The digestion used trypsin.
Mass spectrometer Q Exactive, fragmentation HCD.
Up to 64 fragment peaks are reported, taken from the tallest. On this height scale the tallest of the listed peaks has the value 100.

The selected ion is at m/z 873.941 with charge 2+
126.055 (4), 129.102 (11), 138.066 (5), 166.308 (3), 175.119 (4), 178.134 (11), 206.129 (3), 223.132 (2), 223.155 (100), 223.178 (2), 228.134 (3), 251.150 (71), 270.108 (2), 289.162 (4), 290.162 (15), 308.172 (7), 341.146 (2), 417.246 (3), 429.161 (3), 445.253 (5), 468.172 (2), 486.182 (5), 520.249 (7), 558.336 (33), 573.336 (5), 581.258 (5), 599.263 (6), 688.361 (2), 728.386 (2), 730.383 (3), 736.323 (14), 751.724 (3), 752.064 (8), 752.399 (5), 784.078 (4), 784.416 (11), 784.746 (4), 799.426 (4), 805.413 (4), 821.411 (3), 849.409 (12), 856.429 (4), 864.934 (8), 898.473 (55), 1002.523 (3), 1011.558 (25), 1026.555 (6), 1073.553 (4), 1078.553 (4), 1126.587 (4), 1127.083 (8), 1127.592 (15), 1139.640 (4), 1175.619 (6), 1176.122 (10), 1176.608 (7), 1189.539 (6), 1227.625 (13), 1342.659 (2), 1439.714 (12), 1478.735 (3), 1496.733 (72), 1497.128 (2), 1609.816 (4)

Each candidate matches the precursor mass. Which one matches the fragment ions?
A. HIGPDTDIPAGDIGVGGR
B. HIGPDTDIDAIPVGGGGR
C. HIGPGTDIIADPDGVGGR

HIGPDTDIPAGDIGVGGR (A). Number of matched b and y ions: 20 for A, 16 for B and 10 for C.

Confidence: 0.99
Peak annotations: 175.119 [y1+], 289.162 [y3+], 445.253 [y5+], 558.336 [y6+], 730.383 [y8+], 898.473 [y10+], 1011.558 [y11+], 1126.587 [y12+], 1227.625 [y13+], 1342.659 [y14+], 1439.714 [y15+], 1496.733 [y16+], 1609.816 [y17+], 805.413 [y17++], 251.150 [b2+], 308.172 [b3+], 520.249 [b5+], 736.323 [b7+], 849.409 [b8+], 1189.539 [b12+], 1478.735 [y16-H2O+], 290.162 [b3-H2O+], 223.155 [a2+], 821.411 [a8+], 864.934 [precursor-H2O++], 270.108 [internal GPD], 341.146 [internal PAGD], 429.161 [internal PDTD]